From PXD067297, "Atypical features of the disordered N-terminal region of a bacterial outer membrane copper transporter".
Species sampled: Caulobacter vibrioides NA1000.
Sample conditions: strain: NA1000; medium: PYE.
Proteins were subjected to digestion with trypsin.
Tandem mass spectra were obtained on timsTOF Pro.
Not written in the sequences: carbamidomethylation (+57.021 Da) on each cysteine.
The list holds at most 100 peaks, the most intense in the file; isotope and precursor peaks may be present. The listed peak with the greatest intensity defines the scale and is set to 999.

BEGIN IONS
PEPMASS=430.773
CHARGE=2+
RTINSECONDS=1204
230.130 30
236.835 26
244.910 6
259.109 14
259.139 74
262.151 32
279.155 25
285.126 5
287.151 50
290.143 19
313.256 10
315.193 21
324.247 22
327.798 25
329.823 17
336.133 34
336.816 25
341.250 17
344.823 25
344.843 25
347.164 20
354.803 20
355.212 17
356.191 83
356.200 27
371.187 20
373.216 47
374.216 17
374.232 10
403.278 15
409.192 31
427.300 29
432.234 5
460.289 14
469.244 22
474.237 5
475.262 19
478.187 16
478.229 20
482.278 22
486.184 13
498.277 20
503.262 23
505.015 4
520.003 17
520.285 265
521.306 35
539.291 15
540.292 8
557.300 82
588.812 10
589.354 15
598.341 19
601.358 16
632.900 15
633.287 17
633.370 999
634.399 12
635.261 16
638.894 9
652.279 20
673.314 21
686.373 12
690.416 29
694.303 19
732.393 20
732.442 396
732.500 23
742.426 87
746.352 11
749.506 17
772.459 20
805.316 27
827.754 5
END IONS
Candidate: KVIFPTR
Match confidence: 98%
Explained intensity: 59%; Protein match: Hydrolase, nudix family (CCNA_02407, A0A0H3CAK3); Position in protein: 194-200; Neutral mass: 859.531 Da; Stretches of unproven order: P5-R7
Peak annotations:
y2-NH3 259.139
a3 313.256
b3 341.250
y3-H2O 355.212
y3-NH3 356.191
y3 373.216
y3 M+1 374.216
y4-NH3 503.262
y4 520.285
y5 633.370
y6 732.442